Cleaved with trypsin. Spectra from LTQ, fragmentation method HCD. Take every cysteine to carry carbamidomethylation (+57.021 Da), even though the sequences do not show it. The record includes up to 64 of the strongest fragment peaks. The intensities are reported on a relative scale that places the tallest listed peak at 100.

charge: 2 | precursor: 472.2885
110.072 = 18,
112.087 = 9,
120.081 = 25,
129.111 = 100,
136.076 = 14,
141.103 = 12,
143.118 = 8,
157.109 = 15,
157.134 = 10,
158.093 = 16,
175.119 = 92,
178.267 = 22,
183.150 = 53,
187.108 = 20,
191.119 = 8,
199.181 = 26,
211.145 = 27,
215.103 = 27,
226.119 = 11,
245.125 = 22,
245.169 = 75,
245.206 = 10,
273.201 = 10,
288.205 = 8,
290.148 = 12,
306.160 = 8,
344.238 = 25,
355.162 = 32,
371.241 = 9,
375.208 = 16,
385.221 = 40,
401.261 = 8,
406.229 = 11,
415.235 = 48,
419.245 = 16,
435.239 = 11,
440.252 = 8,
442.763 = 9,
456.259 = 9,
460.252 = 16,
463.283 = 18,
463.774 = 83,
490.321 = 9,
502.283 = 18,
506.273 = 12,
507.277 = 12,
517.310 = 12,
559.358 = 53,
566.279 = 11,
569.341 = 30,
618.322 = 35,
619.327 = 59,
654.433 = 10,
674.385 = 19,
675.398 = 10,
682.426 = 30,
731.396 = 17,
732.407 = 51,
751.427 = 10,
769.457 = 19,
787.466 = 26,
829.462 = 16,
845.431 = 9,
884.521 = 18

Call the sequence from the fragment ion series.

Precursor at m/z 472.2885 and 2+, hence neutral mass 942.562 Da.

y-ion ladder, read starting at the C-terminus, from H2O plus a proton (19.018):
y1 175.119: +156.101 = R
y 559.358: +384.239 = residues left unassigned
y 674.385: +115.027 = D
y 787.466: +113.081 = L/I
The last y ion falls 156.10 short of MH+, which corresponds to R

b ions read from the N-terminal end; the starting point is a proton (1.007):
b 385.221: +384.214 = residues left unassigned
b 456.259: +71.038 = A
b 569.341: +113.082 = L/I
b 682.426: +113.085 = L/I
b 769.457: +87.031 = S
From the last b ion to the whole peptide (MH+, less water): 156.10 = R

Calculated mass 942.561 Da; matched peptide RLDALISR. The masses do not tell L from I, so that choice is not read from the ladders.

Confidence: confident, 99%
What each peak is: 112.087 Imm-R-NH3; 157.109 y1-H2O; 158.093 y1-NH3; 175.119 y1; 245.125 y2-NH3; 385.221 b3; 456.259 b4; 463.283 p-H2O++; 463.774 p-NH3++; 559.358 y5; 569.341 b5; 654.433 a6; 674.385 y6; 682.426 b6; 769.457 b7; 787.466 y7